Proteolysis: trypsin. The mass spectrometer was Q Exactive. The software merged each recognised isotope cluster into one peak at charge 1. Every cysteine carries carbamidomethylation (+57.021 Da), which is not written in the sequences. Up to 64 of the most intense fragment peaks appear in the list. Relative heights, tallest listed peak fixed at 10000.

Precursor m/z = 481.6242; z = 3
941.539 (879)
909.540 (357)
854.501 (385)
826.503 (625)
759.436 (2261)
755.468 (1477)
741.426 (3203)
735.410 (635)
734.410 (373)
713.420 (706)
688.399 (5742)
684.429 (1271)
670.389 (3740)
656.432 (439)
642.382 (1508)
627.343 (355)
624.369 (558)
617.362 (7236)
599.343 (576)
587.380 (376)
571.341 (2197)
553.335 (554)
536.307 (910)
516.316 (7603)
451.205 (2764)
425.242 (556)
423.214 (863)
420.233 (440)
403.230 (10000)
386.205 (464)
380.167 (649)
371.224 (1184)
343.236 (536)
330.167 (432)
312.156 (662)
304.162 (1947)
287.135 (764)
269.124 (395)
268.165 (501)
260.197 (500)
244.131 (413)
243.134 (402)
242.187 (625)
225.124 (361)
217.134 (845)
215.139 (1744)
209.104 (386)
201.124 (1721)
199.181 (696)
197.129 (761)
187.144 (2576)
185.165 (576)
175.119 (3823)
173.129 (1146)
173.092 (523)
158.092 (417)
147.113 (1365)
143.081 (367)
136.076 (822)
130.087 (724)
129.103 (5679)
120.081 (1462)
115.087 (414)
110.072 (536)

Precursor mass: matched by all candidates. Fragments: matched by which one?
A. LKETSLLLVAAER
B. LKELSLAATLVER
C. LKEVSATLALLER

Final answer: B, LKELSLAATLVER.

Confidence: confident
Annotation: y1 (175.119); y2 (304.162); y3 (403.230); y4 (516.316); y5 (617.362); y6 (688.399); y7 (759.436); b2 (242.187); b5 (571.341); b6 (684.429); b7 (755.468); b8 (826.503); y1-NH3 (158.092); y2-NH3 (287.135); y3-NH3 (386.205); y6-H2O (670.389); y7-H2O (741.426); y9-H2O (941.539); b5-H2O (553.335); b9-H2O (909.540); a3 (343.236); a6 (656.432); internal AA-CO (115.087); internal AA (143.081); internal AT (173.092); internal LS-CO (173.129); internal TL-CO (187.144); internal TL-H2O (197.129); internal LS (201.124); internal TL (215.139); internal EL-H2O (225.124); internal EL (243.134); internal AAT (244.131); internal ELS-H2O (312.156); internal ELS (330.167)